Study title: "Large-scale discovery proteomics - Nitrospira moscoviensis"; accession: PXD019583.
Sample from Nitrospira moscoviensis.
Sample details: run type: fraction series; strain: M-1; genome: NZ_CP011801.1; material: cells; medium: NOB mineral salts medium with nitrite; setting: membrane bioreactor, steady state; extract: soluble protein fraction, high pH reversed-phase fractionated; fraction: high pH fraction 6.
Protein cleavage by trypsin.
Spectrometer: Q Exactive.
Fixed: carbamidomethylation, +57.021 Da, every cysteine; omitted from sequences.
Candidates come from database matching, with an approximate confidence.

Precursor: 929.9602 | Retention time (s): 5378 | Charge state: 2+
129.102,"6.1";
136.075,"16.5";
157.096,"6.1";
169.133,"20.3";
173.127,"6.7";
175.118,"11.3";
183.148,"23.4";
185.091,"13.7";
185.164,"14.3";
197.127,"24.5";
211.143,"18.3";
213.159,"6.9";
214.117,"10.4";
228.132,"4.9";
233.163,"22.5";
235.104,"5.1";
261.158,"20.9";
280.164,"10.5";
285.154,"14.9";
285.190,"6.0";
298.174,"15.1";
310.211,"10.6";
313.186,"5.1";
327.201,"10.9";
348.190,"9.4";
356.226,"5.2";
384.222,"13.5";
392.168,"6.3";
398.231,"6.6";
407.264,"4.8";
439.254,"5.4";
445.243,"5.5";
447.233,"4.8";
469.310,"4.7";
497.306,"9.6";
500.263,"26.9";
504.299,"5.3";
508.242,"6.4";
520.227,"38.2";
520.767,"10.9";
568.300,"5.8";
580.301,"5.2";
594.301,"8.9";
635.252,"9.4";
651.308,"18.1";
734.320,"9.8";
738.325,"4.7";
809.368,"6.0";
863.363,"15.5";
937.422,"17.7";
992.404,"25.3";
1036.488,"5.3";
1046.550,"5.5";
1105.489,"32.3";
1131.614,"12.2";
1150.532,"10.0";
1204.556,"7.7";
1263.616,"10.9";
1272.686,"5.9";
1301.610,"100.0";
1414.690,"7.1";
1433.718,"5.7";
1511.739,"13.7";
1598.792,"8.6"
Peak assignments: 175.118 (y1 +R), 392.168 (y3 +GC), 520.227 (y4 +Q), 635.252 (y5 +D), 734.320 (y6 +V), 863.363 (y7 +E), 992.404 (y8 +E), 1105.489 (y9 +I), 1204.556 (y10 +V), 1301.610 (y11 +P), 651.308 (y11++), 1414.690 (y12 +L), 1511.739 (y13 +P), 261.158 (b2 +IF), 348.190 (b3 +S), 445.243 (b4 +P), 233.163 (a2), 157.096 (internal-SP-CO), 169.133 (internal-PV-CO), 183.148 (internal-PL-CO), 185.091 (internal-SP), 185.164 (internal-VI-CO), 197.127 (internal-PV), 211.143 (internal-PL), 213.159 (internal-VI), 235.104 (internal-FS), 280.164 (internal-SPL-H2O), 298.174 (internal-SPL), 310.211 (internal-LPV), 407.264 (internal-PLPV), 439.254 (internal-PVIE)
Putative peptide: IFSPLPVIEEVDQGCR
Assignment confidence: probable, 90%
Next best: none close
Calculated mass: 1857.9295 Da
Explained intensity: 65%
Backbone bonds with an ion: 13 of 15
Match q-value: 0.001
Protein match: Tryptophan--tRNA ligase (trpS, A0A0K2GHJ2)
Taxon: Nitrospira moscoviensis
Precursor neutral mass: 1857.906 Da
Order taken from the database: I1-F2, G14-C15